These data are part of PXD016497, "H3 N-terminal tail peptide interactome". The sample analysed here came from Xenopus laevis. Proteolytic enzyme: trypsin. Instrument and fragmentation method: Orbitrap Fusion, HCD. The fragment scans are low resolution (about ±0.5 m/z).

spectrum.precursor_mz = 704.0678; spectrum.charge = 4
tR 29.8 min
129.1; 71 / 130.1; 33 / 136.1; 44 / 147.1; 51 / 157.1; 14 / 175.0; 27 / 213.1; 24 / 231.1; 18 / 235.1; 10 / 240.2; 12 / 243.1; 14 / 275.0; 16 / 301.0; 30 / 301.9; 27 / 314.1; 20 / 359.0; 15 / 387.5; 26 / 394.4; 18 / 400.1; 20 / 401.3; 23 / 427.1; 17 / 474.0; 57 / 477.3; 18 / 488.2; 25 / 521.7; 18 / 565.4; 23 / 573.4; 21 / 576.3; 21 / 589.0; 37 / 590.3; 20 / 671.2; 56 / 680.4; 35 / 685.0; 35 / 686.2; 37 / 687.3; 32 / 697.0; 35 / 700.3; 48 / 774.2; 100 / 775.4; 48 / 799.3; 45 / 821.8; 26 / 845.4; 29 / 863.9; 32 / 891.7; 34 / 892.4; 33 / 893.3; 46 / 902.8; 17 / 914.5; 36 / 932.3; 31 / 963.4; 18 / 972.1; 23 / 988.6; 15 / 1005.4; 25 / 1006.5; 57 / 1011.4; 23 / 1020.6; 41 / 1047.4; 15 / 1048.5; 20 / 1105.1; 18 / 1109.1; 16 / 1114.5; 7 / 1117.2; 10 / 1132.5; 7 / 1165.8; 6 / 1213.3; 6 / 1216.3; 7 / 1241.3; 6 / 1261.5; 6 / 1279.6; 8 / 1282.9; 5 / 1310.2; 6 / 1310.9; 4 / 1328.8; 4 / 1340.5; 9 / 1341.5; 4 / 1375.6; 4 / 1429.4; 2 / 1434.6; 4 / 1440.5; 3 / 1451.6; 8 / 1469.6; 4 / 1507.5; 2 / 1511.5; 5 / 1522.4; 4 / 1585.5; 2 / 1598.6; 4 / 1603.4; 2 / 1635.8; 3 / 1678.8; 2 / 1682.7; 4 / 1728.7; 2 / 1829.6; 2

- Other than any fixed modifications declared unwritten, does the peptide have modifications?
  No reportable modification.

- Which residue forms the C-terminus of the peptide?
  Lysine, K.

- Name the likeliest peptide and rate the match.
  SSERWQPDTEEEYEDSSGNVVNKK
Reliability: very strong, 99%

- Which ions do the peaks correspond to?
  {"129.1": "y1-H2O", "136.1": "imm(Y)", "147.1": "y1", "175.0": "b2", "275.0": "y2", "387.5": "b6++", "488.2": "y4", "576.3": "y15+++", "589.0": "y11++", "774.2": "b6", "775.4": "b6 isotope", "799.3": "y14++", "845.4": "y8", "863.9": "y15++", "914.5": "y16++", "932.3": "y9", "963.4": "y17-NH3++ or y17-H2O++", "972.1": "y17++", "1011.4": "y18-H2O++", "1020.6": "y18++", "1047.4": "y10", "1213.3": "b21++", "1216.3": "b10", "1310.9": "y22-H2O++", "1451.6": "y13-NH3"}

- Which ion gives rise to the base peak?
  m/z 774.2 represents b6, namely the first 6 residues (SSERWQ), charge 1+.

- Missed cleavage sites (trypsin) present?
  Yes, 2: after R4 and K23.

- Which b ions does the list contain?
  b2, b6, b10 and b21.

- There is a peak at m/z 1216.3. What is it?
  For m/z 1216.3, the assignment is b10: the first 10 residues (SSERWQPDTE), charge 1+.